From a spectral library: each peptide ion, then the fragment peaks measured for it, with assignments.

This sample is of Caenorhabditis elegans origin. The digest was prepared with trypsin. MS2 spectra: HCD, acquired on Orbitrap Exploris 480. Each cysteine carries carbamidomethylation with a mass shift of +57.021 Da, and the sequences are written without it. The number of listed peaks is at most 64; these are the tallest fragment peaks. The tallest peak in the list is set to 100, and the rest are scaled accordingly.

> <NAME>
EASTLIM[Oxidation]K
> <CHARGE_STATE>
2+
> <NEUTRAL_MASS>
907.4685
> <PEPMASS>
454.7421
mz, int, ion
120.080, 9, 
129.101, 39, y1-H2O
130.085, 20, y1-NH3
143.080, 22, 
147.112, 48, y1
153.065, 9, 
155.081, 66, 
161.091, 23, 
171.076, 13, 
173.091, 75, a2
175.118, 18, 
180.101, 10, 
183.076, 51, b2-H2O
183.112, 38, 
187.143, 11, 
189.085, 16, 
197.128, 8, 
201.067, 11, 
201.086, 22, b2
201.122, 53, 
203.101, 11, 
211.107, 12, 
215.138, 11, 
230.148, 23, y2-CH4SO
231.095, 12, 
242.113, 9, 
261.124, 21, 
270.108, 15, b3-H2O
276.135, 12, y2-H2O
284.159, 16, 
294.146, 100, y2
302.175, 10, y5-H2O^2
303.176, 14, 
312.154, 10, 
325.148, 9, 
335.132, 35, 
336.690, 33, 
343.232, 23, y3-CH4SO
345.692, 16, y6-H2O^2
353.143, 53, 
371.154, 22, b4-H2O
374.207, 8, int LIM[Oxidation]
395.723, 9, 
407.230, 91, y3
413.734, 8, 
427.721, 15, 
447.233, 9, 
450.243, 49, 
466.227, 21, 
484.238, 8, b5-H2O
520.313, 73, y4
557.361, 16, y5-CH4SO
562.266, 17, 
579.283, 30, 
621.359, 41, y5
644.395, 41, y6-CH4SO
650.360, 8, 
663.308, 32, 
680.333, 75, 
708.392, 54, y6
759.339, 9, 
760.317, 20, 
777.345, 39, 
779.424, 9, y7
Chance of being right: 99%

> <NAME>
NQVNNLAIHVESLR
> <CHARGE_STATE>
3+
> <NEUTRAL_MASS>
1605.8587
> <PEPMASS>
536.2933
mz, int, ion
120.081, 15, 
129.102, 23, 
130.085, 6, 
132.076, 15, 
136.075, 6, 
147.112, 15, 
157.133, 5, 
175.119, 9, y1
183.148, 8, 
187.143, 100, 
201.450, 4, 
211.144, 6, 
214.117, 5, 
215.138, 32, 
226.082, 9, b2-NH3
229.092, 8, 
234.143, 5, 
243.108, 13, b2
245.095, 5, 
274.186, 20, 
342.180, 6, b3
353.746, 5, 
370.703, 7, y6^2
388.742, 5, 
398.454, 5, 
414.235, 6, 
416.260, 8, 
462.767, 6, y8^2
463.268, 8, 
480.261, 16, 
501.266, 16, 
504.277, 6, y4
504.790, 19, 
519.296, 5, 
527.776, 6, 
531.288, 12, 
547.299, 8, 
603.350, 5, y5
614.342, 12, 
630.353, 17, 
633.351, 11, y11^2
682.881, 9, y12^2
697.819, 5, 
740.397, 21, y6
745.379, 26, 
749.380, 8, 
853.482, 8, y7
854.505, 6, 
858.463, 65, 
862.461, 9, 
871.550, 6, 
883.409, 6, 
924.526, 9, y8
925.532, 10, y8 isotope
Chance of being right: 99%

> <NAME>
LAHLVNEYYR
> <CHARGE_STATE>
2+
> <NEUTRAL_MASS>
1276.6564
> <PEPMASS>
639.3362
mz, int, ion
129.101, 15, 
136.075, 8, imm. Y
138.066, 4, 
147.112, 2, 
157.133, 4, a2
158.092, 3, y1-NH3
175.117, 13, y1
181.108, 2, int AH-CO
185.128, 5, b2
192.077, 2, 
201.124, 3, 
209.103, 15, int AH
223.154, 14, int HL-CO
240.132, 3, 
244.165, 6, 
251.149, 18, int HL
290.079, 6, 
293.013, 2, 
294.310, 2, 
304.175, 8, b3-H2O
321.156, 4, y2-NH3
322.186, 71, b3
332.207, 3, 
403.155, 3, 
407.275, 6, a4
421.255, 3, int AHLV
435.271, 14, b4
442.652, 2, 
494.774, 3, 
501.243, 6, y3
534.334, 4, b5
538.261, 4, y8-H2O^2
547.272, 100, y8^2
565.276, 2, 
582.793, 13, y9^2
587.782, 4, 
621.813, 5, 
628.019, 3, 
630.297, 6, 
630.822, 4, precursor-NH3^2
631.312, 5, 
715.409, 3, 
744.325, 34, y5
764.343, 3, 
776.393, 3, 
829.983, 4, 
830.469, 5, 
843.394, 86, y6
847.435, 4, 
851.514, 20, 
854.370, 3, 
862.347, 4, 
877.427, 4, 
928.521, 3, 
932.496, 6, 
940.490, 3, b8
956.477, 76, y7
958.473, 3, 
988.557, 5, 
1093.534, 15, y8
1164.574, 3, y9
Chance of being right: 99%

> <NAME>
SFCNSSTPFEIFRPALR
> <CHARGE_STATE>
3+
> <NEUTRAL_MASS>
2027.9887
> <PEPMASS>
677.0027
mz, int, ion
120.080, 12, imm. F
133.042, 51, imm. C(cam)
156.371, 3, 
162.091, 4, 
165.101, 4, 
175.118, 12, y1
207.112, 100, a2
230.058, 7, 
235.107, 14, b2
275.080, 14, int CN
362.110, 6, int CNS
395.135, 9, b3
436.772, 5, y7^2
456.293, 7, y4
473.655, 4, 
574.829, 4, y9^2
587.627, 9, 
592.964, 5, 
593.295, 10, 
598.969, 7, y15^3
614.844, 7, y10-NH3^2
623.356, 41, y10^2
673.876, 26, y11^2
717.395, 61, y12^2
742.903, 4, 
751.904, 7, y13-H2O^2
760.910, 74, y13^2
808.931, 8, y14-H2O^2
809.420, 23, y14-NH3^2
817.932, 81, y14^2
843.926, 6, 
852.944, 5, 
855.517, 4, y7-NH3
889.435, 25, y15-NH3^2
897.947, 77, y15^2
1228.662, 5, 
1229.684, 4, 
1238.463, 3, 
1284.901, 4, 
Chance of being right: 99%

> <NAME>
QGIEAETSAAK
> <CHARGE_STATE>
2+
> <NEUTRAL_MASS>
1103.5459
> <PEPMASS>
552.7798
mz, int, ion
129.101, 8, y1-H2O
130.086, 5, y1-NH3
140.081, 2, 
141.065, 2, 
143.117, 2, int GI-CO
147.112, 12, y1
155.081, 2, 
158.092, 4, a2
168.076, 11, b2-H2O
169.060, 5, b2-NH3
171.112, 1, int GI
183.075, 2, int EA-H2O
186.086, 16, b2
200.139, 2, y2-H2O
201.086, 2, int EA
215.138, 1, int IE-CO
218.149, 13, y2
243.133, 9, int IE
253.165, 1, 
254.148, 25, 
271.174, 2, a3
280.163, 1, 
281.160, 3, b3-H2O
282.143, 15, b3-NH3
289.186, 5, y3
299.170, 13, b3
314.170, 2, int IEA
347.165, 1, 
376.216, 11, y4
381.674, 3, 
383.194, 2, 
385.687, 2, 
390.677, 2, 
410.201, 5, b4-H2O
411.185, 10, b4-NH3
413.165, 2, 
426.199, 2, 
442.195, 1, 
477.264, 19, y5
482.219, 3, b5-NH3
534.766, 3, 
535.264, 4, 
543.772, 100, precursor-H2O^2
544.381, 2, 
571.234, 2, 
588.292, 5, y6-H2O
603.319, 2, 
606.306, 27, y6
610.278, 2, b6-H2O
611.266, 2, b6-NH3
659.334, 2, y7-H2O
677.342, 48, y7
711.325, 1, b7-H2O
780.351, 2, 
788.374, 16, y8-H2O
798.361, 4, b8-H2O
806.384, 46, y8
851.389, 2, 
869.392, 6, b9-H2O
919.468, 13, y9
919.675, 1, 
940.437, 6, b10-H2O
958.446, 2, b10
976.490, 13, y10
Chance of being right: 99%